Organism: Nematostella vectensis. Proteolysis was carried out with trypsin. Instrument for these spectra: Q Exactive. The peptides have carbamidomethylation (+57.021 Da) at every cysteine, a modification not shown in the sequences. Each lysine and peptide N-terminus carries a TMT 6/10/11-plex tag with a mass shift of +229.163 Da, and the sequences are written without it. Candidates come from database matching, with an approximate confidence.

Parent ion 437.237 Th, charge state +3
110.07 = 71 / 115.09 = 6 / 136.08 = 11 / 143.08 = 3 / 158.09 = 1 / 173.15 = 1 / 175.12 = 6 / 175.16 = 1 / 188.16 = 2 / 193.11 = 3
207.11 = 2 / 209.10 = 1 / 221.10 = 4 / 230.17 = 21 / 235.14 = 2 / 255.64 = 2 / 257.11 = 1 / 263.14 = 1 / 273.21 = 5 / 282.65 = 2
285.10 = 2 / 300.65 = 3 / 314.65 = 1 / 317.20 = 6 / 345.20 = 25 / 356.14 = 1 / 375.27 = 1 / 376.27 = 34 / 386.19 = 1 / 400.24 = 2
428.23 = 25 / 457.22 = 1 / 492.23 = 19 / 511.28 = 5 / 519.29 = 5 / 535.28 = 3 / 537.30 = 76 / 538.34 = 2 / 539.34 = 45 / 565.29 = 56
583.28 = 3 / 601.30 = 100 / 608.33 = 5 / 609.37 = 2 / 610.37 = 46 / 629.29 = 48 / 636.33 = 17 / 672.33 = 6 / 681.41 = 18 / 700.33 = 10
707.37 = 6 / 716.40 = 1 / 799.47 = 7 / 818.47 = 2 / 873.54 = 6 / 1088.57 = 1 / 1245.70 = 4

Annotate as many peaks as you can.
110.07 immonium H, 115.09 internal AA-28, 136.08 immonium Y, 143.08 internal AA, 209.10 internal HA, 230.17 cleaved tag, 257.11 internal M(+15.99)H-28, 285.10 internal M(+15.99)H, 317.20 a1, 345.20 b1, 356.14 internal M(+15.99)HA, 376.27 y1, 386.19 b5^2+, 428.23 b2-64, 492.23 b2, 539.34 y2, 565.29 b3-64, 601.30 a3, 610.37 y3, 629.29 b3, 636.33 b4-64, 672.33 a4, 681.41 y4, 700.33 b4, 707.37 b5-64, 818.47 y5

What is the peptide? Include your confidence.
DM(+15.99)HAAYK (0.99)

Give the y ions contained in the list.
y1, y2, y3, y4 and y5.

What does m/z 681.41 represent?
It is y4 at m/z 681.41: the last 4 residues (AAYK), charge 1+.

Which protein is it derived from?
U1 small nuclear ribonucleoprotein 70 kDa (NEMVEDRAFT_v1g118365, A7SHB5), residues 156 to 162.